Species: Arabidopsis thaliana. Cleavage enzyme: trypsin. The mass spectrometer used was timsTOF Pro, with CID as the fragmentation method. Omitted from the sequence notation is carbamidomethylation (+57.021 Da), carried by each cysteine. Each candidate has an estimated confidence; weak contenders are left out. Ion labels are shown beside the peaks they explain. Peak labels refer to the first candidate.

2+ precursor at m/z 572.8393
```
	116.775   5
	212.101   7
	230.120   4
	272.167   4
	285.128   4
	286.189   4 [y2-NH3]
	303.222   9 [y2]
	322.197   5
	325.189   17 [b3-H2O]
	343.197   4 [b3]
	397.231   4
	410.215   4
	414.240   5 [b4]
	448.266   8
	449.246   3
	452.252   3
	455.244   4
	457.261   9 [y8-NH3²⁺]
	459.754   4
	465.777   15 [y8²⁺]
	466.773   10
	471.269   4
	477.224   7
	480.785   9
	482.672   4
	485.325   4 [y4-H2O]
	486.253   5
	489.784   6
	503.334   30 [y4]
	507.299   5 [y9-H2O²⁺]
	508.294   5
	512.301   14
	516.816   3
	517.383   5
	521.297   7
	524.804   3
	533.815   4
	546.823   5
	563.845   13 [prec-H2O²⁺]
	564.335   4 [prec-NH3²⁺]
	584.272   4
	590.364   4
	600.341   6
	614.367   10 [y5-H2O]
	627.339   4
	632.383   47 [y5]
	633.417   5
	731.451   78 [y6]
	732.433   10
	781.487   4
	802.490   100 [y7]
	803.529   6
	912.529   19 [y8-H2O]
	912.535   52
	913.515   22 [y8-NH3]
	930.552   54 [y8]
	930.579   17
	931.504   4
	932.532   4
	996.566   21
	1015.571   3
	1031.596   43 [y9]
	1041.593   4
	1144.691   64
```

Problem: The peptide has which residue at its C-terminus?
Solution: Arginine, i.e. R.

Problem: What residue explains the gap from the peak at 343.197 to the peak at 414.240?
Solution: Subtraction gives 71.043, which matches the residue mass of alanine (A) (71.037).

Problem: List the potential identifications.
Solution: LTQAVESLKR (99%)